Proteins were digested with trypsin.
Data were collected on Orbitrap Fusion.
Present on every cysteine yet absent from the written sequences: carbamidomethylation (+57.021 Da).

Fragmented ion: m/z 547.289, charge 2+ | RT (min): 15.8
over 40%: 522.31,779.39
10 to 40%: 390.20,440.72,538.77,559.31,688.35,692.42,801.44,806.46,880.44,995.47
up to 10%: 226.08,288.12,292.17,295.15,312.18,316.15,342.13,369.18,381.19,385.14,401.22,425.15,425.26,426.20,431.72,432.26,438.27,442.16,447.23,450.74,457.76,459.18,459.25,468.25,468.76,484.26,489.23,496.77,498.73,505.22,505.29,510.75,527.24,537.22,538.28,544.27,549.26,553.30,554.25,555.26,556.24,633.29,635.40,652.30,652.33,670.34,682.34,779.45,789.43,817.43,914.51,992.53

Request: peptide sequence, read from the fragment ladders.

The 2+ precursor at m/z 547.289 corresponds to a neutral mass of 1092.563 Da.

We read the y series from the C-terminus, starting from water plus a proton (19.018):
y2 312.18: +293.16 = possibly H + R (order not shown)
y3 425.26: +113.08 = L/I
y4 522.31: +97.05 = P
y5 635.40: +113.09 = L/I
y6 692.42: +57.02 = G
y7 806.46: +114.04 = N
y ion 992.53: +186.07 = possibly W, or A + D, or E + G (order not shown)
Beyond the last y ion, up to the whole peptide (MH+): 101.04 = T

With a proton (1.007) as the starting point, the b ladder from the N-terminus reads:
b ion 288.12: +287.11 = possibly T + W (order not shown)
b ion 459.18: +171.06 = possibly G + N (order not shown)

What the steps support is T[186.07 Da]NGLPL[293.16 Da]; they leave the rest open. Any L could be I.

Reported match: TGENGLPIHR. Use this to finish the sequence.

- GE: calculated 186.064, observed 186.07
- HR: calculated 293.160, observed 293.16
The whole peptide comes to 1092.568 Da, against 1092.563 measured.

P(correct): 99%
Ion assignments: 312.18: y2, 425.26: y3, 522.31: y4, 635.40: y5, 692.42: y6, 806.46: y7, 468.25: y8++, 992.53: y9, 496.77: y9++, 288.12: b3, 459.18: b5, 295.15: y2-NH3, 505.29: y4-NH3, 789.43: y7-NH3, 459.25: y8-H2O++, 385.14: b4-NH3, 442.16: b5-NH3, 554.25: b6-H2O, 652.30: b7-NH3, 538.28: parent-H2O++, 538.77: parent-NH3++